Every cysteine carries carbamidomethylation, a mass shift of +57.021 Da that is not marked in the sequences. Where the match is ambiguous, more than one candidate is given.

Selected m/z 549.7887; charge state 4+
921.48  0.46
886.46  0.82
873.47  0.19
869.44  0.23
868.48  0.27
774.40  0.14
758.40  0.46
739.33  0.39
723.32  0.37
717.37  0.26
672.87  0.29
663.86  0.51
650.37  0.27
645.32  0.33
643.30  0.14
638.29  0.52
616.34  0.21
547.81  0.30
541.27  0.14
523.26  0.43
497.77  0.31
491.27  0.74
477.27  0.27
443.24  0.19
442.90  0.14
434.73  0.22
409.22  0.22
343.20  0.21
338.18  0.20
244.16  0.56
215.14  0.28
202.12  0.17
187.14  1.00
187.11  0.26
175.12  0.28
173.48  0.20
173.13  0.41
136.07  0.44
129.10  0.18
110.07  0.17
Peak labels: y1 +R 175.12, y2 +Y 338.18, y3 +A 409.22, y4 +N 523.26, y5 +D 638.29, y6 +T 739.33, b5 650.37, b8++ +PPH 491.27, b9++ +I 547.81, b11-H2O++ 663.86, imm(H) 110.07, imm(Y) 136.07
Proposed peptides:
- KRHEVPPHIYSITDNAYR (very strong)
Elemental formula: C98H150N30O28
Precursor mass error: +1.0 ppm
Matched intensity: 34%
Bonds covered: 9 of 17
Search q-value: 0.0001
From protein: Myosin-11-like isoform X1 (ROHU_015601, A0A498NNZ3)
Protein's organism: Labeo rohita
Neutral mass: 2195.126 Da

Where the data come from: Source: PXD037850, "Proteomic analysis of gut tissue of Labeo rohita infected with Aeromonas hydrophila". Biological source: Labeo rohita. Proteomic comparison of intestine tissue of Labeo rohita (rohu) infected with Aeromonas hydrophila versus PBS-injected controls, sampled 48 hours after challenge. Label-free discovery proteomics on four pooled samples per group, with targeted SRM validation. Sample conditions: material: intestine tissue; treatment: vehicle (PBS injection); time: 48 hours post infection. Proteins were cut into peptides with trypsin. Fragmentation by HCD; spectra measured on Orbitrap Fusion.